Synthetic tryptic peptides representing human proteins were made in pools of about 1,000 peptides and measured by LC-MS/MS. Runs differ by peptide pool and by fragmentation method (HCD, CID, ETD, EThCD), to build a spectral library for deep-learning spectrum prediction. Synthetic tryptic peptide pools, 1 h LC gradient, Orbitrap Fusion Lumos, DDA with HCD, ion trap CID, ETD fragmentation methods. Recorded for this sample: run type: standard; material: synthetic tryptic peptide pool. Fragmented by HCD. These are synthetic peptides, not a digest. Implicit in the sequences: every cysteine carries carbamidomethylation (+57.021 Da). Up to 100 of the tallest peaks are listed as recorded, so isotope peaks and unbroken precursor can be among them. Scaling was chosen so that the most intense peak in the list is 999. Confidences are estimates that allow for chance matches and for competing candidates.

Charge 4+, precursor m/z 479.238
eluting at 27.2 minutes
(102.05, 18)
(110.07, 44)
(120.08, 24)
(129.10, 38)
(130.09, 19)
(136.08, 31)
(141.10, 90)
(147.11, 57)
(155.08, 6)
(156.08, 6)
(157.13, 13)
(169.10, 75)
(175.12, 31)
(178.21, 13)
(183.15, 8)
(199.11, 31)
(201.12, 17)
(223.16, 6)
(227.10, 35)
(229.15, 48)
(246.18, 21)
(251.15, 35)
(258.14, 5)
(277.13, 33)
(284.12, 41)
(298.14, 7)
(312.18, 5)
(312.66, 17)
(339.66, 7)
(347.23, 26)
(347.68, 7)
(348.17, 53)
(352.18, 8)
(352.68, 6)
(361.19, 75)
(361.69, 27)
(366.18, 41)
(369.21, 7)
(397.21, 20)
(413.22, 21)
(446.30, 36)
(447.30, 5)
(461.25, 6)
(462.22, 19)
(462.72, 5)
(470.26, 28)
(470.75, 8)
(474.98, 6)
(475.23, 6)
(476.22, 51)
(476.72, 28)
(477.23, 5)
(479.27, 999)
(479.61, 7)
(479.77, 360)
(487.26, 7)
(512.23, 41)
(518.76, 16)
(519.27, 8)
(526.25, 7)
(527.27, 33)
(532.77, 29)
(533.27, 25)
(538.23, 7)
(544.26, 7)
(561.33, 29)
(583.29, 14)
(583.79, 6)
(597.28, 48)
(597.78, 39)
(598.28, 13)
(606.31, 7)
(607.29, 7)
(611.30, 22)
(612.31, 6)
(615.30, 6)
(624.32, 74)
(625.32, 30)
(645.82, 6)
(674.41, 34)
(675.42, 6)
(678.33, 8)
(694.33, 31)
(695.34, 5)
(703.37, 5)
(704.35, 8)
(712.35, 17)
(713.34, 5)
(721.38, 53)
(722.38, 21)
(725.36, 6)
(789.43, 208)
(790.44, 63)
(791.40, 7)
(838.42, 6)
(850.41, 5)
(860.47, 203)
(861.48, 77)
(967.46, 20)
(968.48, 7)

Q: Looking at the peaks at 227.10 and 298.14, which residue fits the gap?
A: The residue matching the gap of 71.04 is alanine (A), residue mass 71.04.

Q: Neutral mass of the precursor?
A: 1912.923 Da; that is (m/z − 1.00728) times 4.

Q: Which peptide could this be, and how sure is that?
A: PEAGVSHLCLEPPNTHR
Confidence in the match: 99%

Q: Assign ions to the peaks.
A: 102.05: immonium E; 110.07: immonium H; 175.12: y(1)+; 199.11: a(2)+; 227.10: b(2)+; 298.14: b(3)+; 312.18: y(2)+; 312.66: y(5)++; 339.66: b(7)++; 352.18: y(6)-H2O++; 352.68: y(6)-NH3++; 361.19: y(6)++; 361.69: y(6)++ 13C; 413.22: y(3)+; 474.98: precursor-NH3++++; 475.23: precursor-NH3++++ 13C; 476.22: b(9)++; 476.72: b(9)++ 13C; 477.23: b(9)++ 13C2; 527.27: y(4)+; 532.77: b(10)++; 533.27: b(10)++ 13C; 597.28: b(11)++; 597.78: b(11)++ 13C; 598.28: b(11)++ 13C2; 607.29: y(5)-NH3+; 624.32: y(5)+; 625.32: y(5)+ 13C; 645.82: b(12)++; 678.33: b(7)+; 694.33: b(13)++; 703.37: y(6)-H2O+; 704.35: y(6)-NH3+; 721.38: y(6)+; 722.38: y(6)+ 13C; 791.40: b(8)+; 850.41: y(7)+

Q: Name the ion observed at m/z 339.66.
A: The peak at m/z 339.66 is the ion b(7)++, which here means the first 7 residues (PEAGVSH), charge 2+.

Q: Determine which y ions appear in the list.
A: y1, y2, y3, y4, y5, y6 and y7.

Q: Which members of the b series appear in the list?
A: b2, b3, b7, b8, b9, b10, b11, b12 and b13.